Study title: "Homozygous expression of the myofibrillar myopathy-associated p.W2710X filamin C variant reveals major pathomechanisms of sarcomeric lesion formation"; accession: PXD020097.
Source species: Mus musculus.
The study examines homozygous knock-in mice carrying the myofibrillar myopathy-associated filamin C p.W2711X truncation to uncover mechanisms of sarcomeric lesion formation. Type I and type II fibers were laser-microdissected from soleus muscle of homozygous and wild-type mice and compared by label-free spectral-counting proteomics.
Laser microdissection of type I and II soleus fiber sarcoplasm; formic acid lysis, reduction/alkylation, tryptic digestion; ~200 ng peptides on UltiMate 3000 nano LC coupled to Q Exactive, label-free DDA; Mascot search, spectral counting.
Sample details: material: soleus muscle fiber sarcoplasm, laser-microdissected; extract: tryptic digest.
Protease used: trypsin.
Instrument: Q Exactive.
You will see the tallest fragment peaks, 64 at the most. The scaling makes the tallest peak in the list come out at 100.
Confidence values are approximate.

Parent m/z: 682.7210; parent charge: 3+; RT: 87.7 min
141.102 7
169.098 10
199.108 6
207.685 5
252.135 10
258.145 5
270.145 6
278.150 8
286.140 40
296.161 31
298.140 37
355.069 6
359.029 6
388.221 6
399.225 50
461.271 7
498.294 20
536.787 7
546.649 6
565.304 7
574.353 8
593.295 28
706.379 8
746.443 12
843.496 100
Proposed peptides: {"[Carbamidomethyl]-VELVPPTPAEIPTAIQSVK": "35%", "something unlisted": "65%"}
Measured neutral mass: 2045.141 Da
Assignments:
141.102 7 internal PA-28
169.098 10 internal PA
199.108 6 internal PT
207.685 5 ?
252.135 10 internal TPA-18
258.145 5 a2
270.145 6 internal TPA
278.150 8 internal PPT-18
286.140 40 b2
296.161 31 internal PPT
298.140 37 internal PAE
355.069 6 ?
359.029 6 ?
388.221 6 ?
399.225 50 b3
461.271 7 y4
498.294 20 b4
536.787 7 ?
546.649 6 ?
565.304 7 ?
574.353 8 y5
593.295 28 internal PPTPAE
706.379 8 ?
746.443 12 y7
843.496 100 y8